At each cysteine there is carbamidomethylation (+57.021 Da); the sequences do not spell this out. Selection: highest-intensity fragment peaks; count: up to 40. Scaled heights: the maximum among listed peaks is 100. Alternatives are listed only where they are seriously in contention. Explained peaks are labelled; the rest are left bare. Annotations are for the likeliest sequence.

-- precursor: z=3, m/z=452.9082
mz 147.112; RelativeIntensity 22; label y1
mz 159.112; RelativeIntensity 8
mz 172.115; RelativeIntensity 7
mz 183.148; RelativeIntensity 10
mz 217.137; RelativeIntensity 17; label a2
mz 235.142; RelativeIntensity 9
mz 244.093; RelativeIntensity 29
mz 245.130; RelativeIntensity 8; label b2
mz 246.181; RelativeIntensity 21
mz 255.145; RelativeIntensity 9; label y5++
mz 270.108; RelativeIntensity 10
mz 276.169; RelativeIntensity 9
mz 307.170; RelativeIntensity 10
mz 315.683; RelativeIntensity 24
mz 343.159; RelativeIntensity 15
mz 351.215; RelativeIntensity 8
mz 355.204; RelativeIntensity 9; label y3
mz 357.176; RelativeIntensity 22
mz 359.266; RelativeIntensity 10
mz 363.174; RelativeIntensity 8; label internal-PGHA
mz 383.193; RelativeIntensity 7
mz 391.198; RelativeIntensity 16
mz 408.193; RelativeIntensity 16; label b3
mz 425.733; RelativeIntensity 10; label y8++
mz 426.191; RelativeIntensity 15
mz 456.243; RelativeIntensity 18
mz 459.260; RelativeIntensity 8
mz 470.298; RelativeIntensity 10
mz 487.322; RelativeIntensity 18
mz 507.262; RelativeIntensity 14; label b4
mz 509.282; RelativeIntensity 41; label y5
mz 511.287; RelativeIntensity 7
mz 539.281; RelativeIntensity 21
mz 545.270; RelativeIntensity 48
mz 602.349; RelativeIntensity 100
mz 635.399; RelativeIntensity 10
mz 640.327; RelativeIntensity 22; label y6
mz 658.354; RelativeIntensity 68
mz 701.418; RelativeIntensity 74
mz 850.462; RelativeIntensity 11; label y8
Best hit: MLYVPIMPGHAK 0.99
Modified residues: none
Bonds covered: 7 of 11
Measured neutral mass: 1355.703 Da
Likely also present: FKDPGLVDQLVK (3+, m/z 453.59): y2 246.181, b2 276.169, y3 359.266, b3 391.198, y4 487.322, b5 545.270, y5 602.349, b6 658.354, y6 701.418

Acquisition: Sampled organism(s): Cricetulus griseus. Recorded for this sample: strain: CHO-K1 (monoclonal antibody producing); material: cells; medium: SFM-II; treatment: temperature shift to 31 °C. Enzyme used for proteolysis: trypsin. Note that the data were acquired on Orbitrap Eclipse with HCD fragmentation.